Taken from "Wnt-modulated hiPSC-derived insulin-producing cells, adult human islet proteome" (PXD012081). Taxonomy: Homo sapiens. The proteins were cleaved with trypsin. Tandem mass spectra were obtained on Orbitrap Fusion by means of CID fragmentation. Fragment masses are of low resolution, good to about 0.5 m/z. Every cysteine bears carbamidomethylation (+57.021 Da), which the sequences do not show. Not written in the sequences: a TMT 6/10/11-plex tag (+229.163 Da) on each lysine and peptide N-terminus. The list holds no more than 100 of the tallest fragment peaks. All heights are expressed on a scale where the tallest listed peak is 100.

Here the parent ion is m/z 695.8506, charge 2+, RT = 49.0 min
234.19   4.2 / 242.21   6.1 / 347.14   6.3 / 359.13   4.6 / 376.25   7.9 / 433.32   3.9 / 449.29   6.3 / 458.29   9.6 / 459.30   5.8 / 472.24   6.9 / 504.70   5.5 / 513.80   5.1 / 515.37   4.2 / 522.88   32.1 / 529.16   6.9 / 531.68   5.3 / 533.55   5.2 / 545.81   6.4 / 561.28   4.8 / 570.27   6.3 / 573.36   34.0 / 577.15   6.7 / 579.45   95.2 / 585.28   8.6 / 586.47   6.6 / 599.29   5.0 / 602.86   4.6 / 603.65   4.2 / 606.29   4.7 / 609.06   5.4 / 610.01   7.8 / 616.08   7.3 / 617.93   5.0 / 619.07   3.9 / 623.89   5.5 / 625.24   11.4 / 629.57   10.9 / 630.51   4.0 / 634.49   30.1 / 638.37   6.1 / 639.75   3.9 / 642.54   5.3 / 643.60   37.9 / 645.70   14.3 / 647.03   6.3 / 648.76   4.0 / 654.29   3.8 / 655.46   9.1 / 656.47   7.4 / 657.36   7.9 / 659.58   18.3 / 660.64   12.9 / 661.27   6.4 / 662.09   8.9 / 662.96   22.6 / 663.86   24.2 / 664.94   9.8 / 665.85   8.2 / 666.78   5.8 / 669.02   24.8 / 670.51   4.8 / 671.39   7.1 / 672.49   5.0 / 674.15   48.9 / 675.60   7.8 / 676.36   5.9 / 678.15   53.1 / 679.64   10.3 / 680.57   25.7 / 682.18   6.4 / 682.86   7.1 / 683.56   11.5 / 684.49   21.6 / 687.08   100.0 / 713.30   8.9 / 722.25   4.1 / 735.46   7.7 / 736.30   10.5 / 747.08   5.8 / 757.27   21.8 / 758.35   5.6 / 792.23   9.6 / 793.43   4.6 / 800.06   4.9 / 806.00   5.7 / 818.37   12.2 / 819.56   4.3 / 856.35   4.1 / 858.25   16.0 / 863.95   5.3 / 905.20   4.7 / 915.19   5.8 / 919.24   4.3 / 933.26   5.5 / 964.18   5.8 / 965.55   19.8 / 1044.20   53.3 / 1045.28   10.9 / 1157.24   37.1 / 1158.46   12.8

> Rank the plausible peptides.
{"EVDPSTGELQS": "99%"}

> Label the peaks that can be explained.
y2 = 234.19; y3 = 347.14; y6 = 634.49; y8 = 818.37; y9 = 933.26; b1 = 359.13; b2 = 458.29; b3 = 573.36; b5 = 757.27; b6 = 858.25; b8 = 1044.20; b9 = 1157.24; prec-H2O++ = 687.08; b5 13C = 758.35; y8 13C = 819.56; b8 13C = 1045.28

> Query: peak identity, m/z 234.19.
The peak at m/z 234.19 is assigned to y2, which represents the last 2 residues (QS), charge 1+.

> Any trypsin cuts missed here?
None.

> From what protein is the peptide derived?
Sequestosome-1 (SQSTM1, Q13501), residues 345 to 355.